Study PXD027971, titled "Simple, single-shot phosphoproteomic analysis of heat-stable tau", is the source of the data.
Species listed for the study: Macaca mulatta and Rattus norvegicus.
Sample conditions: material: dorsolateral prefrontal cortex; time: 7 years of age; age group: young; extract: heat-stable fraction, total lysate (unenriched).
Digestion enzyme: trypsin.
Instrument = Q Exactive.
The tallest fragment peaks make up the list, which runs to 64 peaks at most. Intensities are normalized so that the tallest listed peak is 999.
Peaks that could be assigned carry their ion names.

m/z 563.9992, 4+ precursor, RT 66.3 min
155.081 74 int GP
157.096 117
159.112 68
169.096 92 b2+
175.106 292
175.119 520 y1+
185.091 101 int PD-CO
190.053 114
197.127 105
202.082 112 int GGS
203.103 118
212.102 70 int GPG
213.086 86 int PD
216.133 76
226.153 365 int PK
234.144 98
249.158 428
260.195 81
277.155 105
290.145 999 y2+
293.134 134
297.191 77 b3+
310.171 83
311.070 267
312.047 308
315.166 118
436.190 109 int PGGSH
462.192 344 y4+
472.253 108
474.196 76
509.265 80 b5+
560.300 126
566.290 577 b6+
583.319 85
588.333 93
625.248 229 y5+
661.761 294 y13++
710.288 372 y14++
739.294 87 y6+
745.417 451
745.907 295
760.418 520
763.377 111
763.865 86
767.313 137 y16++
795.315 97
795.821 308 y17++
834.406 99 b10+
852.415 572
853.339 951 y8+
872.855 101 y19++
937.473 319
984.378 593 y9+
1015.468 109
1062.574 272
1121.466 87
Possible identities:
* APKPDGPGGGPGGSHMGGNYGDDR 99%
Molecular formula: C92H137N31O34S
Share of listed intensity explained: 53%
Cleavages seen: 15 of 23
Precursor neutral mass: 2251.968 Da
Order not fixed by the main ion series: A1-P2, P4-D5, G12-H15, G21-D22